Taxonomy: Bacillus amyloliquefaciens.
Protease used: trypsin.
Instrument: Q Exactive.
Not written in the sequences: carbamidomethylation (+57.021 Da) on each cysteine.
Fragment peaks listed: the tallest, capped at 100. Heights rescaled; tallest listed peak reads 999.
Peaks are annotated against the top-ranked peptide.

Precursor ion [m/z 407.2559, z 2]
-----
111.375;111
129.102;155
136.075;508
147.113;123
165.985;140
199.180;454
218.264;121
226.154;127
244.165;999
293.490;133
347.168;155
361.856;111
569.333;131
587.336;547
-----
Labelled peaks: 129.102 = y(1)-H2O, 147.113 = y(1), 199.180 = a(2), 226.154 = y(2)-H2O, 244.165 = y(2), 569.333 = y(5)-H2O, 587.336 = y(5)
Possible sequences:
  IIELTPK (95%)
Mods: none; Formula: C38H68N8O11; Monoisotopic mass: 812.5008 Da; Precursor error: -4.3 ppm; Explained intensity: 66%; Bonds covered: 3 of 6; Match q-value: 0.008; Order not fixed by the main ion series: E3-T5